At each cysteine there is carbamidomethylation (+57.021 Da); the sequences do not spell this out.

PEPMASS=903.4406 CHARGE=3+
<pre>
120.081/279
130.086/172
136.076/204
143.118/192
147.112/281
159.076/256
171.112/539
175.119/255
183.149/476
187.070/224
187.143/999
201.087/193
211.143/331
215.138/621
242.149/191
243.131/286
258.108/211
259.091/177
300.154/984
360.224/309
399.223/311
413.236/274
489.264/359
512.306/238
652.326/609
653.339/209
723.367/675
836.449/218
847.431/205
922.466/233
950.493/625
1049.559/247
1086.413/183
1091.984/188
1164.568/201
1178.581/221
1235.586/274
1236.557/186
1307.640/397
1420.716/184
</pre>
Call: QLVLQTGALVLSDNGICCIDEFDK (confidence 0.60)
Precursor neutral mass: 2707.300 Da
Assigned peaks:
<pre>
120.081/279 = immonium F
130.086/172 = y1-NH3
136.076/204 = none
143.118/192 = none
147.112/281 = y1
159.076/256 = none
171.112/539 = none
175.119/255 = none
183.149/476 = none
187.070/224 = none
187.143/999 = none
201.087/193 = none
211.143/331 = none
215.138/621 = none
242.149/191 = b2
243.131/286 = none
258.108/211 = none
259.091/177 = none
300.154/984 = none
360.224/309 = none
399.223/311 = none
413.236/274 = none
489.264/359 = none
512.306/238 = none
652.326/609 = none
653.339/209 = none
723.367/675 = none
836.449/218 = none
847.431/205 = none
922.466/233 = none
950.493/625 = none
1049.559/247 = none
1086.413/183 = y8
1091.984/188 = none
1164.568/201 = none
1178.581/221 = none
1235.586/274 = none
1236.557/186 = none
1307.640/397 = none
1420.716/184 = none
</pre>

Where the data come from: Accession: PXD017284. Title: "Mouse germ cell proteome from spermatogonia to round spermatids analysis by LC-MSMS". Organism of origin: Mus musculus. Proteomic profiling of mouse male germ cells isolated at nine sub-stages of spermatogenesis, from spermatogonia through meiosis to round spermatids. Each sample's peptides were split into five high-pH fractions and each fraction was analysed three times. Sample conditions: material: male germ cells; fraction: fraction 1. Peptides were generated by digestion with trypsin. Precursors were fragmented using HCD; instrument: Q Exactive HF.